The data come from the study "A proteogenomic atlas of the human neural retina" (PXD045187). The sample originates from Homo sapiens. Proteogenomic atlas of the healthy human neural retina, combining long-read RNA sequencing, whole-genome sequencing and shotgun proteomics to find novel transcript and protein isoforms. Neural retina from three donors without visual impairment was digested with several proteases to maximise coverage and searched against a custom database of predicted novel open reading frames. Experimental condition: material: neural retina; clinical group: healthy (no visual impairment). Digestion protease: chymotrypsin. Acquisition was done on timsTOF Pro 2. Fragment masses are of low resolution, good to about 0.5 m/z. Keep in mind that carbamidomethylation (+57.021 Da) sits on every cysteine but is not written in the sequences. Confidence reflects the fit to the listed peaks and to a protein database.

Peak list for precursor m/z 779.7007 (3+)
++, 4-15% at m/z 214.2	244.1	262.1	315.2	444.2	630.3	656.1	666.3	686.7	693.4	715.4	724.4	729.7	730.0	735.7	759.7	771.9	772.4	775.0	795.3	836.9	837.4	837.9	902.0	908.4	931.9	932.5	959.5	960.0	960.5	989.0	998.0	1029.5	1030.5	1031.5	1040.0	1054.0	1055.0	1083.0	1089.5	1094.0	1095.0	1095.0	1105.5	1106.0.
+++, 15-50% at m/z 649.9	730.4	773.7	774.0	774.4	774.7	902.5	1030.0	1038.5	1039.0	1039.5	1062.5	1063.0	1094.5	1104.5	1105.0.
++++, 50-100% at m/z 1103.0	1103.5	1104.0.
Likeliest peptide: NVTEQEKIDKLMIEMDGTEN
ID confidence: very strong, 99%
Modifications: none
Calculated mass: 2336.0876 Da
Error: -3.1 ppm
Intensity explained: 33%
Cleavages seen: 11 of 19
Protein match: Alpha-enolase (ENO1, P06733)
Position in protein: 83-102
Species: Homo sapiens
Observed mass: 2336.080 Da
Specificity: one end was not made by the enzyme
Order not shown by the fragments: N1-V2, Q5-L11, G17-T18
Assigned peaks:
- b2, 214.2
- y2-H2O, 244.1
- y2, 262.1
- b3, 315.2
- b4, 444.2
- b11++, 649.9
- y6, 666.3
- b12++, 715.4
- b13++, 771.9
- prec-H2O+++, 774.0
- y7, 795.3
- b15++, 902.0
- y8, 908.4
- b16++, 959.5
- b18-H2O++ or a9, 1029.5
- b18++, 1039.0
- y18++, 1062.5
- b19-H2O++, 1094.0
- b19++, 1103.5